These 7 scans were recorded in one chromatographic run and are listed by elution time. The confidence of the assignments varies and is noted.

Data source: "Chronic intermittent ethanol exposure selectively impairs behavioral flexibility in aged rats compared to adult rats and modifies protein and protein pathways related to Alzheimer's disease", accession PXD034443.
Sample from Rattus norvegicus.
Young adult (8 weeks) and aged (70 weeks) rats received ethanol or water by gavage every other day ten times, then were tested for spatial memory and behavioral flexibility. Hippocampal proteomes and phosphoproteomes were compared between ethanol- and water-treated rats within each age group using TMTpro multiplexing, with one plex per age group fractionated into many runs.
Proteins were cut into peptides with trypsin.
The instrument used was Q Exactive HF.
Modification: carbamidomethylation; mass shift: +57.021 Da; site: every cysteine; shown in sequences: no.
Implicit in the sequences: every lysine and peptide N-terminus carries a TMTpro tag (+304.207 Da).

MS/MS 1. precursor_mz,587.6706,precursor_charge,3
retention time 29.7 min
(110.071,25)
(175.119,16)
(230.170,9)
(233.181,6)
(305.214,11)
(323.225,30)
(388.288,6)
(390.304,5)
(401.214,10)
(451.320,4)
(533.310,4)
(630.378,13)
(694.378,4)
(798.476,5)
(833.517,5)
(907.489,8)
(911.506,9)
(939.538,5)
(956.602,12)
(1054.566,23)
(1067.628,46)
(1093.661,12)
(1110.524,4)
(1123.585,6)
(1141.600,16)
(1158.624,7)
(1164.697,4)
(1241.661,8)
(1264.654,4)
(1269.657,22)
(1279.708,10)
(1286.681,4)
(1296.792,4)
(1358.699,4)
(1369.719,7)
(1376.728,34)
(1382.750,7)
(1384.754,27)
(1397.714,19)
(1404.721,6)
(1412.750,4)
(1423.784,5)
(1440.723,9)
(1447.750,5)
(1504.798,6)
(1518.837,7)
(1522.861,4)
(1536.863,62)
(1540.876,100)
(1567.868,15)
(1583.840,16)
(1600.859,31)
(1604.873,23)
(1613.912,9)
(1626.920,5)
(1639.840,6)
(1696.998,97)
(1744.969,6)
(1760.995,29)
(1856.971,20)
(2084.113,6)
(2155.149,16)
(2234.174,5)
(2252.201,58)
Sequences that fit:
- LM[Oxidation]EPHKPER (90%)
Precursor error: -0.0 ppm; Cleavages seen: 4 of 8; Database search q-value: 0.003
Peak assignments:
(110.071,25) [imm. H]
(175.119,16) [y1]
(230.170,9) [n/a]
(233.181,6) [n/a]
(305.214,11) [tag ion]
(323.225,30) [n/a]
(388.288,6) [n/a]
(390.304,5) [a1]
(401.214,10) [y3]
(451.320,4) [n/a]
(533.310,4) [n/a]
(630.378,13) [b3-CH4SO]
(694.378,4) [b3]
(798.476,5) [n/a]
(833.517,5) [y4]
(907.489,8) [n/a]
(911.506,9) [n/a]
(939.538,5) [n/a]
(956.602,12) [n/a]
(1054.566,23) [n/a]
(1067.628,46) [y6]
(1093.661,12) [n/a]
(1110.524,4) [n/a]
(1123.585,6) [n/a]
(1141.600,16) [n/a]
(1158.624,7) [n/a]
(1164.697,4) [n/a]
(1241.661,8) [n/a]
(1264.654,4) [n/a]
(1269.657,22) [n/a]
(1279.708,10) [y8-CH4SO]
(1286.681,4) [n/a]
(1296.792,4) [b6-CH4SO]
(1358.699,4) [n/a]
(1369.719,7) [n/a]
(1376.728,34) [n/a]
(1382.750,7) [n/a]
(1384.754,27) [n/a]
(1397.714,19) [n/a]
(1404.721,6) [n/a]
(1412.750,4) [n/a]
(1423.784,5) [n/a]
(1440.723,9) [n/a]
(1447.750,5) [n/a]
(1504.798,6) [n/a]
(1518.837,7) [n/a]
(1522.861,4) [n/a]
(1536.863,62) [n/a]
(1540.876,100) [n/a]
(1567.868,15) [n/a]
(1583.840,16) [n/a]
(1600.859,31) [n/a]
(1604.873,23) [n/a]
(1613.912,9) [n/a]
(1626.920,5) [n/a]
(1639.840,6) [n/a]
(1696.998,97) [n/a]
(1744.969,6) [n/a]
(1760.995,29) [parent]
(1856.971,20) [n/a]
(2084.113,6) [n/a]
(2155.149,16) [n/a]
(2234.174,5) [n/a]
(2252.201,58) [n/a]

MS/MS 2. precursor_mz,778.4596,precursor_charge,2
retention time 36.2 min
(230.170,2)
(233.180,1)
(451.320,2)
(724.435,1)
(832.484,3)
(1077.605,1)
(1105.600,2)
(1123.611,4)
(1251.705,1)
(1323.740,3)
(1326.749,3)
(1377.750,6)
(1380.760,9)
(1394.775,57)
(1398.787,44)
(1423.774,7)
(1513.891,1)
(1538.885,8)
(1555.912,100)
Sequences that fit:
- LREEAAMK (75%)
Peak assignments:
(230.170,2) [n/a]
(233.180,1) [n/a]
(451.320,2) [y1]
(724.435,1) [y4]
(832.484,3) [b4]
(1077.605,1) [a7]
(1105.600,2) [b7]
(1123.611,4) [n/a]
(1251.705,1) [n/a]
(1323.740,3) [n/a]
(1326.749,3) [n/a]
(1377.750,6) [n/a]
(1380.760,9) [n/a]
(1394.775,57) [n/a]
(1398.787,44) [n/a]
(1423.774,7) [n/a]
(1513.891,1) [n/a]
(1538.885,8) [n/a]
(1555.912,100) [parent]

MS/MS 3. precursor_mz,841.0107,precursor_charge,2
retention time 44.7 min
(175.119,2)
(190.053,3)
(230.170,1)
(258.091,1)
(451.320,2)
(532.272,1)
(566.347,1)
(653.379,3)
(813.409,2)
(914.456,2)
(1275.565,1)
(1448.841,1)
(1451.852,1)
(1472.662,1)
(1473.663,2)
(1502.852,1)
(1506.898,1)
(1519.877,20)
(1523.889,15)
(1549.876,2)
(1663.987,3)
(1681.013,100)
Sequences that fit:
- KVALEEVER (90%)
Precursor error: +0.1 ppm; Cleavages seen: 2 of 8; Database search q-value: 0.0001
Peak assignments:
(175.119,2) [y1]
(190.053,3) [n/a]
(230.170,1) [n/a]
(258.091,1) [n/a]
(451.320,2) [n/a]
(532.272,1) [y4]
(566.347,1) [n/a]
(653.379,3) [n/a]
(813.409,2) [n/a]
(914.456,2) [n/a]
(1275.565,1) [n/a]
(1448.841,1) [n/a]
(1451.852,1) [n/a]
(1472.662,1) [n/a]
(1473.663,2) [n/a]
(1502.852,1) [n/a]
(1506.898,1) [b8]
(1519.877,20) [n/a]
(1523.889,15) [n/a]
(1549.876,2) [n/a]
(1663.987,3) [n/a]
(1681.013,100) [parent]

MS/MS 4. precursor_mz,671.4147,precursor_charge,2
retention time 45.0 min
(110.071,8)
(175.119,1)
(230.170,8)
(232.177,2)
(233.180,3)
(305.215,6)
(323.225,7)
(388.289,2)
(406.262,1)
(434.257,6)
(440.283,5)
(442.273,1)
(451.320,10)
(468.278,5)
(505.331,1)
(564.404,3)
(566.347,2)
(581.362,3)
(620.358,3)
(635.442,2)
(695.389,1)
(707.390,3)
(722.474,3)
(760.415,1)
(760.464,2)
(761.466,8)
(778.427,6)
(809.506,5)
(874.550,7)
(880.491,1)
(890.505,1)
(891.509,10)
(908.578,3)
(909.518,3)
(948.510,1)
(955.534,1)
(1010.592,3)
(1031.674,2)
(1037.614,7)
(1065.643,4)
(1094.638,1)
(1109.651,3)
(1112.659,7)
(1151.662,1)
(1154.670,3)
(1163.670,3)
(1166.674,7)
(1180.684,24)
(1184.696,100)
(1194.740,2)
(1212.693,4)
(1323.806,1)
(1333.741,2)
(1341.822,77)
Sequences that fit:
- EVSSALK (90%)
Precursor error: -0.9 ppm; Cleavages seen: 6 of 6; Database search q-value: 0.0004
Peak assignments:
(110.071,8) [n/a]
(175.119,1) [n/a]
(230.170,8) [n/a]
(232.177,2) [n/a]
(233.180,3) [n/a]
(305.215,6) [tag ion]
(323.225,7) [n/a]
(388.289,2) [n/a]
(406.262,1) [a1]
(434.257,6) [b1]
(440.283,5) [n/a]
(442.273,1) [n/a]
(451.320,10) [y1]
(468.278,5) [n/a]
(505.331,1) [a2]
(564.404,3) [y2]
(566.347,2) [n/a]
(581.362,3) [n/a]
(620.358,3) [b3]
(635.442,2) [y3]
(695.389,1) [n/a]
(707.390,3) [b4]
(722.474,3) [y4]
(760.415,1) [b5-H2O]
(760.464,2) [n/a]
(761.466,8) [n/a]
(778.427,6) [b5]
(809.506,5) [y5]
(874.550,7) [n/a]
(880.491,1) [n/a]
(890.505,1) [n/a]
(891.509,10) [b6]
(908.578,3) [y6]
(909.518,3) [n/a]
(948.510,1) [n/a]
(955.534,1) [n/a]
(1010.592,3) [n/a]
(1031.674,2) [n/a]
(1037.614,7) [n/a]
(1065.643,4) [n/a]
(1094.638,1) [n/a]
(1109.651,3) [n/a]
(1112.659,7) [n/a]
(1151.662,1) [n/a]
(1154.670,3) [n/a]
(1163.670,3) [n/a]
(1166.674,7) [n/a]
(1180.684,24) [n/a]
(1184.696,100) [n/a]
(1194.740,2) [n/a]
(1212.693,4) [n/a]
(1323.806,1) [n/a]
(1333.741,2) [n/a]
(1341.822,77) [parent]

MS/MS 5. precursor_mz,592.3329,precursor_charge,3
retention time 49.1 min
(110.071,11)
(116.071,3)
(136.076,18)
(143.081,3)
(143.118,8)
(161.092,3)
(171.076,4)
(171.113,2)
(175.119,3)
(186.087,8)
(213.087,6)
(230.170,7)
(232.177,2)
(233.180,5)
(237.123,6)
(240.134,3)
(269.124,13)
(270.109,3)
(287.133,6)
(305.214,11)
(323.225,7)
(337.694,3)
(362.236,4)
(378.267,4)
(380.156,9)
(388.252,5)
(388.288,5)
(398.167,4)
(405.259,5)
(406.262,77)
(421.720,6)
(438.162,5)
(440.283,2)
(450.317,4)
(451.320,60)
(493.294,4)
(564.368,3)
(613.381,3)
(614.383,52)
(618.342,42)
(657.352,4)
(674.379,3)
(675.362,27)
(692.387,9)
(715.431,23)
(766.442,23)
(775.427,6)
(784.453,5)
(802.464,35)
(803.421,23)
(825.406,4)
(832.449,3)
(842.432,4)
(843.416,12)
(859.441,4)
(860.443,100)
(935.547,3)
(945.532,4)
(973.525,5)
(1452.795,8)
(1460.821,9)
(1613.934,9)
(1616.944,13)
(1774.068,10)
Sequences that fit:
- TPDGQGLSTYK (99%)
Precursor error: +0.6 ppm; Cleavages seen: 9 of 10; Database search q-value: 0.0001
Peak assignments:
(110.071,11) [n/a]
(116.071,3) [n/a]
(136.076,18) [imm. Y]
(143.081,3) [n/a]
(143.118,8) [internal GL-CO]
(161.092,3) [n/a]
(171.076,4) [n/a]
(171.113,2) [internal GL]
(175.119,3) [n/a]
(186.087,8) [internal GQ]
(213.087,6) [internal PD]
(230.170,7) [n/a]
(232.177,2) [n/a]
(233.180,5) [n/a]
(237.123,6) [n/a]
(240.134,3) [n/a]
(269.124,13) [n/a]
(270.109,3) [internal PDG]
(287.133,6) [n/a]
(305.214,11) [tag ion]
(323.225,7) [n/a]
(337.694,3) [n/a]
(362.236,4) [n/a]
(378.267,4) [a1]
(380.156,9) [n/a]
(388.252,5) [n/a]
(388.288,5) [n/a]
(398.167,4) [internal PDGQ]
(405.259,5) [n/a]
(406.262,77) [b1]
(421.720,6) [n/a]
(438.162,5) [n/a]
(440.283,2) [n/a]
(450.317,4) [n/a]
(451.320,60) [y1]
(493.294,4) [n/a]
(564.368,3) [n/a]
(613.381,3) [n/a]
(614.383,52) [y2]
(618.342,42) [b3]
(657.352,4) [b4-H2O]
(674.379,3) [n/a]
(675.362,27) [b4]
(692.387,9) [n/a]
(715.431,23) [y3]
(766.442,23) [n/a]
(775.427,6) [a5]
(784.453,5) [y4-H2O]
(802.464,35) [y4]
(803.421,23) [b5]
(825.406,4) [n/a]
(832.449,3) [a6]
(842.432,4) [b6-H2O]
(843.416,12) [b6-NH3]
(859.441,4) [n/a]
(860.443,100) [b6]
(935.547,3) [n/a]
(945.532,4) [a7]
(973.525,5) [b7]
(1452.795,8) [n/a]
(1460.821,9) [n/a]
(1613.934,9) [n/a]
(1616.944,13) [n/a]
(1774.068,10) [n/a]

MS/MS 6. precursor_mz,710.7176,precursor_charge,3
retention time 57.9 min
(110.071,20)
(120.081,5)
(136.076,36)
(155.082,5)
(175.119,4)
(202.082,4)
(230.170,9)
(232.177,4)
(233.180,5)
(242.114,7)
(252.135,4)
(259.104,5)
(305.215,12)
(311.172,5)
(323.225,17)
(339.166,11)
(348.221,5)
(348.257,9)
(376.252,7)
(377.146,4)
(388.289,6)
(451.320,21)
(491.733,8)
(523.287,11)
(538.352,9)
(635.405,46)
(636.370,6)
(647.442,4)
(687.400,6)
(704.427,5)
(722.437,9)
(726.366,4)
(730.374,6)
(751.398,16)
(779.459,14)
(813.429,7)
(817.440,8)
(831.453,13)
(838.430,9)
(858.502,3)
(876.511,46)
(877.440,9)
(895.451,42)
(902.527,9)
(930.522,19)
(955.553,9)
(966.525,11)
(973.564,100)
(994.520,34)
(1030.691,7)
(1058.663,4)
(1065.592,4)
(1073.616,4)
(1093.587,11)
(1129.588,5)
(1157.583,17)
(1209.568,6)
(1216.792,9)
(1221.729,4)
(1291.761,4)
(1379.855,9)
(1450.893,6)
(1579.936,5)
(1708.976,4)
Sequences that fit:
- AM[Oxidation]LDSGVYPPGSPSK (99%)
Precursor error: -0.7 ppm; Cleavages seen: 14 of 14; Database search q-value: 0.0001
Peak assignments:
(110.071,20) [n/a]
(120.081,5) [n/a]
(136.076,36) [imm. Y]
(155.082,5) [internal PG]
(175.119,4) [n/a]
(202.082,4) [n/a]
(230.170,9) [n/a]
(232.177,4) [n/a]
(233.180,5) [n/a]
(242.114,7) [internal PGS]
(252.135,4) [internal PPG]
(259.104,5) [n/a]
(305.215,12) [tag ion]
(311.172,5) [n/a]
(323.225,17) [n/a]
(339.166,11) [internal PPGS]
(348.221,5) [n/a]
(348.257,9) [a1]
(376.252,7) [b1]
(377.146,4) [n/a]
(388.289,6) [n/a]
(451.320,21) [y1]
(491.733,8) [n/a]
(523.287,11) [b2]
(538.352,9) [y2]
(635.405,46) [y3]
(636.370,6) [b3]
(647.442,4) [n/a]
(687.400,6) [b4-CH4SO]
(704.427,5) [y4-H2O]
(722.437,9) [y4]
(726.366,4) [n/a]
(730.374,6) [n/a]
(751.398,16) [b4]
(779.459,14) [y5]
(813.429,7) [n/a]
(817.440,8) [n/a]
(831.453,13) [b6-CH4SO]
(838.430,9) [b5]
(858.502,3) [y6-H2O]
(876.511,46) [y6]
(877.440,9) [b6-H2O]
(895.451,42) [b6]
(902.527,9) [n/a]
(930.522,19) [b7-CH4SO]
(955.553,9) [y7-H2O]
(966.525,11) [a7]
(973.564,100) [y7]
(994.520,34) [b7]
(1030.691,7) [n/a]
(1058.663,4) [n/a]
(1065.592,4) [n/a]
(1073.616,4) [n/a]
(1093.587,11) [b8-CH4SO]
(1129.588,5) [a8]
(1157.583,17) [b8]
(1209.568,6) [n/a]
(1216.792,9) [n/a]
(1221.729,4) [n/a]
(1291.761,4) [n/a]
(1379.855,9) [n/a]
(1450.893,6) [n/a]
(1579.936,5) [n/a]
(1708.976,4) [n/a]

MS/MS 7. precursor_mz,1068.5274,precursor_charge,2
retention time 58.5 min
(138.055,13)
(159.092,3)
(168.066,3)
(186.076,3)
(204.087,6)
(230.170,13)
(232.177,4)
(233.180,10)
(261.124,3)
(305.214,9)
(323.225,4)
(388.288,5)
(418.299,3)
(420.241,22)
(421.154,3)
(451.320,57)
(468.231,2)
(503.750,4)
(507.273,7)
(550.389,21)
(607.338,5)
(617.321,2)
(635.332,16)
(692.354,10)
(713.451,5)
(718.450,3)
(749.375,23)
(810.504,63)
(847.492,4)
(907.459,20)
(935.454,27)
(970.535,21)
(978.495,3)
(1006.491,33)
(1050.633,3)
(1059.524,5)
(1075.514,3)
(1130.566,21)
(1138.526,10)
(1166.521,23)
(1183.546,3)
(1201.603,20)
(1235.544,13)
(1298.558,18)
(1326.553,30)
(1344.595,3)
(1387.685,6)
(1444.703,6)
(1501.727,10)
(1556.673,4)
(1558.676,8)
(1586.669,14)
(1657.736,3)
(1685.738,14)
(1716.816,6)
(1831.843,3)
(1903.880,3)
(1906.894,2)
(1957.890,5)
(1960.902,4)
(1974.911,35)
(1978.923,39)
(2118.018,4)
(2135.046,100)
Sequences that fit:
- DSQGGWACCPYVK (99%)
Precursor error: -1.1 ppm; Cleavages seen: 12 of 12; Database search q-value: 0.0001
Peak assignments:
(138.055,13) [n/a]
(159.092,3) [imm. W]
(168.066,3) [n/a]
(186.076,3) [n/a]
(204.087,6) [n/a]
(230.170,13) [n/a]
(232.177,4) [n/a]
(233.180,10) [n/a]
(261.124,3) [internal PY]
(305.214,9) [tag ion]
(323.225,4) [n/a]
(388.288,5) [n/a]
(418.299,3) [n/a]
(420.241,22) [b1]
(421.154,3) [internal CPY]
(451.320,57) [y1]
(468.231,2) [n/a]
(503.750,4) [n/a]
(507.273,7) [b2]
(550.389,21) [y2]
(607.338,5) [a3]
(617.321,2) [b3-H2O]
(635.332,16) [b3]
(692.354,10) [b4]
(713.451,5) [y3]
(718.450,3) [n/a]
(749.375,23) [b5]
(810.504,63) [y4]
(847.492,4) [n/a]
(907.459,20) [a6]
(935.454,27) [b6]
(970.535,21) [y5]
(978.495,3) [a7]
(1006.491,33) [b7]
(1050.633,3) [n/a]
(1059.524,5) [parent-H2O^2+]
(1075.514,3) [n/a]
(1130.566,21) [y6]
(1138.526,10) [a8]
(1166.521,23) [b8]
(1183.546,3) [n/a]
(1201.603,20) [y7]
(1235.544,13) [n/a]
(1298.558,18) [a9]
(1326.553,30) [b9]
(1344.595,3) [n/a]
(1387.685,6) [y8]
(1444.703,6) [y9]
(1501.727,10) [y10]
(1556.673,4) [n/a]
(1558.676,8) [a11]
(1586.669,14) [b11]
(1657.736,3) [a12]
(1685.738,14) [b12]
(1716.816,6) [y12]
(1831.843,3) [n/a]
(1903.880,3) [n/a]
(1906.894,2) [n/a]
(1957.890,5) [n/a]
(1960.902,4) [n/a]
(1974.911,35) [n/a]
(1978.923,39) [n/a]
(2118.018,4) [n/a]
(2135.046,100) [n/a]